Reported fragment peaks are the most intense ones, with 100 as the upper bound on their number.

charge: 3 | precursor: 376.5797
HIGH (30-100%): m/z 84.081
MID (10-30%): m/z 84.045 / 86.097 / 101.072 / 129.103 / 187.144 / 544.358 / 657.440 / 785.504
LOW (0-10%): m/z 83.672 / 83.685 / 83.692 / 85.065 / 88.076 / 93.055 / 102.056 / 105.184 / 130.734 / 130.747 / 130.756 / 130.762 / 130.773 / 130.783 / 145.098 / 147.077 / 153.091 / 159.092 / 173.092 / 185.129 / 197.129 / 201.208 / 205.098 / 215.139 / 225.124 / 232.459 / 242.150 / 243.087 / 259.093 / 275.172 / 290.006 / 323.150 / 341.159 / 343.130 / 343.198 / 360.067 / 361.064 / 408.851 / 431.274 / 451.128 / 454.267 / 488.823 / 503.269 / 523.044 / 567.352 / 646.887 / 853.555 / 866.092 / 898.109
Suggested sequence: KTLQLLRKQ
How sure: 0.99
Other possibilities: -
Share of listed intensity explained: 59%
Precursor neutral mass: 1126.717 Da
Order taken from the database: K1-L3
What each peak is: 84.081 -> Imm-K-NH3; 86.097 -> Imm-L/I; 84.045 -> Imm-Q-NH3; 657.440 -> y5; 101.072 -> Imm-Q; 544.358 -> y4; 785.504 -> y6; 147.077 -> y1; 431.274 -> y3; 454.267 -> b4-NH3; 567.352 -> b5-NH3; 343.198 -> int. TLQ; 275.172 -> y2

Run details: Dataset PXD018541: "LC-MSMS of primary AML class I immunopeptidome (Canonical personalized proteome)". The sample originates from Homo sapiens. Sample conditions: material: leukemic blasts; clinical group: acute myeloid leukemia; extract: MHC class I peptides. There was no protease digestion in this experiment. Data acquired on Q Exactive HF.